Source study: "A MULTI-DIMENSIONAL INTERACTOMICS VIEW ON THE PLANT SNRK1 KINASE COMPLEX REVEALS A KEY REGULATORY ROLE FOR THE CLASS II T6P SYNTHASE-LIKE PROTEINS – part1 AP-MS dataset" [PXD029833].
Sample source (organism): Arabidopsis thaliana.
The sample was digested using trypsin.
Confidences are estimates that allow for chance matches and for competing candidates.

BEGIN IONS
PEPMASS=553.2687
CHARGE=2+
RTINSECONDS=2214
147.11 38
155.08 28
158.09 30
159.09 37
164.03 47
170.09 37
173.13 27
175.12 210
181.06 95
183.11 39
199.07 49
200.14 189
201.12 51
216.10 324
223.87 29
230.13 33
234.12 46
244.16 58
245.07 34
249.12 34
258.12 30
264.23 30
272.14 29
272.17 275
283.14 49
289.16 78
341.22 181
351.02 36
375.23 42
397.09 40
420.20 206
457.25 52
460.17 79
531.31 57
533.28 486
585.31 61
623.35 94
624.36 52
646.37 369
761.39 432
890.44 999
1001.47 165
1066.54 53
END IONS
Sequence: SQEDILMNR (confidence 0.99)
Molecular formula: C44H76N14O17S; Error: -0.5 ppm; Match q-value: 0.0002; Stretches of unproven order: S1-Q2
Annotation: 158.09 is y1-NH3; 175.12 is y1; 199.07 is b2-NH3; 216.10 is b2; 245.07 is internal ED; 289.16 is y2; 420.20 is y3; 460.17 is b4; 533.28 is y4; 646.37 is y5; 761.39 is y6; 890.44 is y7; 1001.47 is y8-NH3